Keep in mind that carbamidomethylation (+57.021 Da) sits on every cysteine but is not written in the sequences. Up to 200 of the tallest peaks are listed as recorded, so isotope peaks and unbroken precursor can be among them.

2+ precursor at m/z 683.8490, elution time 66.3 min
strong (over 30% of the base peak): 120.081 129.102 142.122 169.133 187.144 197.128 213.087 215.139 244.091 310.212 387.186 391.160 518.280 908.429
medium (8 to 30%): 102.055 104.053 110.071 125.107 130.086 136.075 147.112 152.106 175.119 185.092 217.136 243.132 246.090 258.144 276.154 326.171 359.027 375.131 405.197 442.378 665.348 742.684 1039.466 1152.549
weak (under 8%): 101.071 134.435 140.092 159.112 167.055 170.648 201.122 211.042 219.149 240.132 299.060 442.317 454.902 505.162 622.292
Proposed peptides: {"LTLMNEFLEEK": "99%"}
Modified residues: none; Theoretical neutral mass: 1365.6850 Da; Explained intensity: 68%; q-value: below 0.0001; From protein: Segregation and condensation protein A (scpA, A0AA87TEK0); Position in protein: 189-199; Observed mass: 1365.683 Da; Order taken from the database: L1-T2, N5-E6
Assignments: [(102.055, "immonium E"), (104.053, "immonium M"), (120.081, "immonium F"), (129.102, "y1-H2O"), (130.086, "y1-NH3"), (147.112, "y1"), (187.144, "a2"), (197.128, "b2-H2O"), (215.139, "b2"), (243.132, "int LE"), (244.091, "int NE"), (246.090, "int MN"), (258.144, "y2-H2O"), (276.154, "y2"), (310.212, "b3-H2O"), (375.131, "int MNE"), (387.186, "y3-H2O"), (391.160, "int NEF"), (405.197, "y3"), (518.280, "y4"), (665.348, "y5"), (908.429, "y7"), (1039.466, "y8"), (1152.549, "y9")]

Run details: The sample: material: cell pellet. enzyme=trypsin. Acquisition was done on Q Exactive.